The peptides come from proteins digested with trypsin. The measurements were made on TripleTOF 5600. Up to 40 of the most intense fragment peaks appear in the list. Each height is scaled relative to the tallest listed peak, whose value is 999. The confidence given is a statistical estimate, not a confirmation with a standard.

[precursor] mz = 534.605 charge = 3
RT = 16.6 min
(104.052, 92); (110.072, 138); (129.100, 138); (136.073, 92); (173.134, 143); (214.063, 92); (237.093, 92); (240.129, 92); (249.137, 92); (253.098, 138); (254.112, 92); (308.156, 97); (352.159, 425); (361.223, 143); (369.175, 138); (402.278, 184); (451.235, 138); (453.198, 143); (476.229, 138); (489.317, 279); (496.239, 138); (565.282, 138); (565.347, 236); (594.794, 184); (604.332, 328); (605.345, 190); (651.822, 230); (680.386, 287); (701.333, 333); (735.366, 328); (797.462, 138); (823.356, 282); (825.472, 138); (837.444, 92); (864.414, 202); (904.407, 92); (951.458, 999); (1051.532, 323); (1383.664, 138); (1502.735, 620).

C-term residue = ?
Lysine, K.

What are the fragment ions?
402.278: y3 +VRK, 489.317: y4 +S, 604.332: y5 +D, 735.366: y6 +M, 864.414: y7 +E, 951.458: y8 +S, 476.229: y8^2, 651.822: y11^2 +DHV, 701.333: y12^2 +V, 1502.735: y13 +T, 129.100: y1-H2O, 1383.664: y12-H2O, 352.159: VDH internal, 104.052: immonium M, 110.072: immonium H

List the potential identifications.
VTVDHVSEMDSVRK
Estimated confidence: 99%

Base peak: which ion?
m/z 951.458 is identified as y8, representing the last 8 residues (SEMDSVRK), charge 1+.